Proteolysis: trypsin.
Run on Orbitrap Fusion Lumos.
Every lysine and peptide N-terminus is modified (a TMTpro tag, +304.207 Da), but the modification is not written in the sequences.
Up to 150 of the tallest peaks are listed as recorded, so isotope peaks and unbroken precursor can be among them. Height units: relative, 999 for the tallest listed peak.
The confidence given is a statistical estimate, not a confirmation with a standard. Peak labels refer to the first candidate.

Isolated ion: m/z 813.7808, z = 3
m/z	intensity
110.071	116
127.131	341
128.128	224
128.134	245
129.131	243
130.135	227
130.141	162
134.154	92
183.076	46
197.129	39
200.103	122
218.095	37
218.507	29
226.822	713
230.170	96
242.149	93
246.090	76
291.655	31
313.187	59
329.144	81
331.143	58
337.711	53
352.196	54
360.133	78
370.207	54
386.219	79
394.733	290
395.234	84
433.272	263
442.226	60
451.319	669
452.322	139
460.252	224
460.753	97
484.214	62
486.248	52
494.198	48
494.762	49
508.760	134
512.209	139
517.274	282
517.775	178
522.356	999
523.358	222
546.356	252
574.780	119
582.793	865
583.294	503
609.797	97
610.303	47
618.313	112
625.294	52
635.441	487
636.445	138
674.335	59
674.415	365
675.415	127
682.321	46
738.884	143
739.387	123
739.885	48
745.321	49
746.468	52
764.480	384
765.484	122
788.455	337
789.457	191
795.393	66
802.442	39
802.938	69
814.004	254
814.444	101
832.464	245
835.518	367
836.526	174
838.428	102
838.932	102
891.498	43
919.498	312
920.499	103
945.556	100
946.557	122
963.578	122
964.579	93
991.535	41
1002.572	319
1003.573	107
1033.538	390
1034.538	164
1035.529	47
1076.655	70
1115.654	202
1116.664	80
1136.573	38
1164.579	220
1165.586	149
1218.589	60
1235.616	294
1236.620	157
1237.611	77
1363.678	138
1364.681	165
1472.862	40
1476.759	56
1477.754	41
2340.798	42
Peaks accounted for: 451.319 [y1 +K]; 522.356 [y2 +A]; 635.441 [y3 +I]; 764.480 [y4 +E]; 835.518 [y5 +A]; 963.578 [y6 +Q]; 1076.655 [y7 +L]; 433.272 [b1 +Q]; 546.356 [b2 +L]; 674.415 [b3 +Q]; 788.455 [b4 +N]; 919.498 [b5 +M]; 1033.538 [b6 +N]; 1164.579 [b7 +M]; 1235.616 [b8 +A]; 1363.678 [b9 +Q]; 1476.759 [b10 +L]; 746.468 [y4-H2O]; 946.557 [y6-NH3]; 1218.589 [b8-NH3]; 891.498 [a5]; 200.103 [int(AQ)]; 218.095 [int(NM-CO)]; 242.149 [int(LQ)]; 246.090 [int(NM)]; 313.187 [int(AQL)]; 329.144 [int(QAE)]; 331.143 [int(MAQ)]; 360.133 [int(NMN)]; 370.207 [int(QLQ)]; 442.226 [int(LQAE)]; 127.131 [reporter]; 128.128 [reporter]; 128.134 [reporter]; 129.131 [reporter]; 130.135 [reporter]; 130.141 [reporter]; 134.154 [reporter]; 452.322 [y1+i]; 523.358 [y2+i]; 636.445 [y3+i]; 675.415 [b3+i]; 765.484 [y4+i]; 789.457 [b4+i]; 836.526 [y5+i]; 920.499 [b5+i]; 964.579 [y6+i]; 1034.538 [b6+i]; 1165.586 [b7+i]; 1236.620 [b8+i]; 1364.681 [b9+i]; 1477.754 [b10+i]
Rank 1: QLQNMNMAQLQAEIAK - 0.99
PTMs: only the fixed ones
Formula: C92[13C]14H181N25[15N]4O31S2
Mass error: -2.7 ppm
Matched intensity: 59%
Bonds covered: 15 of 15
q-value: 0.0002
Precursor neutral mass: 2438.321 Da